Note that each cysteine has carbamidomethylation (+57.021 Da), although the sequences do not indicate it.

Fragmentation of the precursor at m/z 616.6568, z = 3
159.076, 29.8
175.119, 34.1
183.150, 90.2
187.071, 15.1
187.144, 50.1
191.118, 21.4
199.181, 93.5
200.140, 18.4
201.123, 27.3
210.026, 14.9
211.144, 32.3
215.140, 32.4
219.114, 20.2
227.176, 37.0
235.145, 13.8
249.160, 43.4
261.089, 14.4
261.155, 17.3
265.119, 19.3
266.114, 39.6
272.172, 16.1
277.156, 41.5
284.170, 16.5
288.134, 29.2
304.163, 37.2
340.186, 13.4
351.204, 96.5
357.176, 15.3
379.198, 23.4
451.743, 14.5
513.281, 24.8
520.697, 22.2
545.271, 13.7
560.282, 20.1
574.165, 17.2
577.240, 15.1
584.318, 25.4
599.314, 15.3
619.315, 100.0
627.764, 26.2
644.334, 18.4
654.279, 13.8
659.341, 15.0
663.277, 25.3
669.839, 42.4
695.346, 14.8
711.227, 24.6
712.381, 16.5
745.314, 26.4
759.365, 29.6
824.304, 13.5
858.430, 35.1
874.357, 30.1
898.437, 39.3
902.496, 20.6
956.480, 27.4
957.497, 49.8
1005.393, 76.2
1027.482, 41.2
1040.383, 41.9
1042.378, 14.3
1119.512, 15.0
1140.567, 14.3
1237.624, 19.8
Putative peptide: EGPIITPLEGEQAGTAHK (prob. 99%)
PTMs: none
Error: +3.3 ppm
Share of listed intensity explained: 25%
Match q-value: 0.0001
Precursor neutral mass: 1846.949 Da
Order not fixed by the main ion series: E1-G2, P3-I5, G10-E11, G14-A16, H17-K18
Annotated peaks:
mz,ion
284.17,y2
513.28,y5
584.32,y6
712.38,y7
898.44,y9
1027.48,y10
1140.57,y11
1237.62,y12
619.32,y12^2
669.84,y13^2
187.07,b2
695.35,y7-NH3
266.11,b3-H2O
379.20,b4-H2O
159.08,a2
340.19,int PLE

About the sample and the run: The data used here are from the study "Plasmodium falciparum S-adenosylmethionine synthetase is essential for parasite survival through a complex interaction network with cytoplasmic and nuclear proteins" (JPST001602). Conditions of this sample: organism: Plasmodium falciparum; strain: NF54; extract: streptavidin pull-down of biotinylated proteins; method: nanoLC-MS/MS Orbitrap Exploris 480 DDA positive mode. Proteolysis: trypsin. The peptide ions were fragmented by HCD.